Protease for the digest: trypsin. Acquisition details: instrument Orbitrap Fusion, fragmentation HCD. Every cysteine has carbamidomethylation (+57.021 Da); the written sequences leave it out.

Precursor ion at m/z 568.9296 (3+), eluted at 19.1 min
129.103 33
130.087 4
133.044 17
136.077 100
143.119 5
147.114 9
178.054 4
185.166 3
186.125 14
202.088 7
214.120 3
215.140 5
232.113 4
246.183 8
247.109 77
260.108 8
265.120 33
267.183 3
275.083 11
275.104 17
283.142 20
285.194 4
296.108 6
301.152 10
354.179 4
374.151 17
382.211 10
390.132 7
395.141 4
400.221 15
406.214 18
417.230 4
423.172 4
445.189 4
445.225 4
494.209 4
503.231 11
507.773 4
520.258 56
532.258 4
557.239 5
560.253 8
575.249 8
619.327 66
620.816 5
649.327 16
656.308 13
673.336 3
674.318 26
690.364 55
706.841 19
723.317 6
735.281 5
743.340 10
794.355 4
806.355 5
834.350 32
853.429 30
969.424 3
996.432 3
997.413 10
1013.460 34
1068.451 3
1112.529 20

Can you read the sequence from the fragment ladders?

Converting the precursor at m/z 568.9296 (3+) to neutral mass gives 1703.767 Da.

From the C-terminus, the y series, with water plus one proton (19.018) as its origin:
y1 147.114: +128.096 = K
y2 246.183: +99.069 = V
y3 406.214: +160.031 = C(+57.02)
y4 520.258: +114.044 = N
y5 619.327: +99.069 = V
y6 690.364: +71.037 = A
y7 853.429: +163.065 = Y
y8 1013.460: +160.031 = C(+57.02)
y9 1112.529: +99.069 = V
Mass difference, last y ion to MH+: 592.25 = an unread stretch

Together the steps give [gap 592.25]VCYAVNCVK, with each open stretch written as its mass.

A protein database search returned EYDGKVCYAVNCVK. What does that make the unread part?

592.25 Da is EYDGK, whose residues add up to 592.249.
Calculated mass 1703.765 Da; observed 1703.767 Da.

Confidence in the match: 99%
Ion assignments:
129.103 y1-18
130.087 y1-17
133.044 imm. C(cam)
136.077 imm. Y
147.114 y1
186.125 internal GK
214.120 internal VN
232.113 internal VC-28
246.183 y2
260.108 internal VC
265.120 a2
275.083 internal NC
275.104 b2-18
285.194 internal GKV
301.152 internal DGK
374.151 internal VNC
390.132 b3-18
395.141 internal CYA
400.221 internal DGKV
406.214 y3
423.172 internal VCY
445.189 internal AVNC
445.225 internal GKVC
494.209 internal VCYA
503.231 y4-17
520.258 y4
575.249 b5-18
619.327 y5
620.816 y10(2+)
649.327 y11(2+)
673.336 y6-17
674.318 b6-18
690.364 y6
706.841 y12(2+)
834.350 b7-18
853.429 y7
996.432 y8-17
997.413 b8-18
1013.460 y8
1068.451 b9-18
1112.529 y9